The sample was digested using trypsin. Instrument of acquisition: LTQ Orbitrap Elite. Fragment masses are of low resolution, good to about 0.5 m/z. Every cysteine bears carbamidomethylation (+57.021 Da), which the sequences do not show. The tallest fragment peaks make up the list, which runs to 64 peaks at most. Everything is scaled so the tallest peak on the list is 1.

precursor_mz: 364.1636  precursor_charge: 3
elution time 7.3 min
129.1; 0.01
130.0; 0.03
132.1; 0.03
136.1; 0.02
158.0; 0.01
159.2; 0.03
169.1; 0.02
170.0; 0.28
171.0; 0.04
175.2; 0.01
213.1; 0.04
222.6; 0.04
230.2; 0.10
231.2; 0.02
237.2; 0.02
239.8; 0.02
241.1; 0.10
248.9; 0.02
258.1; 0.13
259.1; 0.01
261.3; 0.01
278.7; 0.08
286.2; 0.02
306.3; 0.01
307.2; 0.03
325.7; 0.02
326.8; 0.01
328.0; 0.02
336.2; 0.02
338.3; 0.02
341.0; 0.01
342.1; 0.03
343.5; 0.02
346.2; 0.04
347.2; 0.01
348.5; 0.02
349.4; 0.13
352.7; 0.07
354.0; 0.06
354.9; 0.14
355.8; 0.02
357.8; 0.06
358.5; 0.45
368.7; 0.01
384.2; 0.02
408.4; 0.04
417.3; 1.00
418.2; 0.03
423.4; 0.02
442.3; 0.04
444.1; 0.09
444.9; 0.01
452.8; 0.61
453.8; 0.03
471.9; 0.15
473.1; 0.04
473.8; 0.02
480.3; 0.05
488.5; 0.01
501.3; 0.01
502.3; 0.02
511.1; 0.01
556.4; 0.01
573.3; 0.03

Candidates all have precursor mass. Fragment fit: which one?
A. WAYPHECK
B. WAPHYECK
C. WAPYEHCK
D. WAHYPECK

Choice C, WAPYEHCK.

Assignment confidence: near certain
Annotated peaks: 136.1 [imm. Y]; 230.2 [a2]; 258.1 [b2]; 278.7 [y6 3+ or y4-NH3 2+]; 307.2 [y2]; 354.9 [b3]; 355.8 [b3 isotope]; 358.5 [prec-H2O 3+]; 417.3 [y6 2+]; 444.1 [y3]; 452.8 [y7 2+]; 573.3 [y4]